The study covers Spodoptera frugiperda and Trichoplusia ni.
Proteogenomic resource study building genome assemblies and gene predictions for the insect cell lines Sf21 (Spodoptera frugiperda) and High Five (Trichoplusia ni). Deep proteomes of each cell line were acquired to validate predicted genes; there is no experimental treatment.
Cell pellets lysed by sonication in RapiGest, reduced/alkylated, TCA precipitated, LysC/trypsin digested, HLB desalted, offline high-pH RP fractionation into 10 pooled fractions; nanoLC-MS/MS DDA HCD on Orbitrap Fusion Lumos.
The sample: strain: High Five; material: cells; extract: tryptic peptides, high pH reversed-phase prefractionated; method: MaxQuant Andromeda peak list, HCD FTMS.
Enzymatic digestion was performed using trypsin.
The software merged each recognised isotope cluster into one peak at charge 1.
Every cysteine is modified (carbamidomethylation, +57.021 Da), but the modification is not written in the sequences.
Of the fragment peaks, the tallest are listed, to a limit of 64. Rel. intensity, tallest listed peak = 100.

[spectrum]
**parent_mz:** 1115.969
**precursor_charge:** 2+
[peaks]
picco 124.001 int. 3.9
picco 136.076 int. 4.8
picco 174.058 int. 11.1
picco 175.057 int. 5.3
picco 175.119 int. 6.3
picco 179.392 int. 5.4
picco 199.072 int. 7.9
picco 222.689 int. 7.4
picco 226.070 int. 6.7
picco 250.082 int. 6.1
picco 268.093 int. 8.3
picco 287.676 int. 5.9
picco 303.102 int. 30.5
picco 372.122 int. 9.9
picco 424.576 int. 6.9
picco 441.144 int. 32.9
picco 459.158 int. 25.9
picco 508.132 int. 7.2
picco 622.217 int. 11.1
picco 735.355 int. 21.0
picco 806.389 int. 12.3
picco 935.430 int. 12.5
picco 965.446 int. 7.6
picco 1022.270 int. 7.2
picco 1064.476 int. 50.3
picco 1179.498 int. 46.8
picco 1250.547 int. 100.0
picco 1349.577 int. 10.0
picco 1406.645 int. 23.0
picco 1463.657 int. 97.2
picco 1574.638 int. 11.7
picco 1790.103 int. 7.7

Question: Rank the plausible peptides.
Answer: (+42.01)-MESSYQGGVADEEAGNNFQR (prob. 99%)

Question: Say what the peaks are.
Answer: 136.076 imm Y, 174.058 b1, 175.119 y1, 303.102 b2, 372.122 b3-H2O, 459.158 b4-H2O, 622.217 b5-H2O, 735.355 y6, 806.389 y7, 935.430 y8, 1064.476 y9, 1179.498 y10, 1250.547 y11, 1406.645 y13, 1463.657 y14

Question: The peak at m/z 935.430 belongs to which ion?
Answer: m/z 935.430 is assigned as y8, that is, the last 8 residues (EAGNNFQR), charge 1+.

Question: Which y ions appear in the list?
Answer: y1, y6, y7, y8, y9, y10, y11, y13 and y14.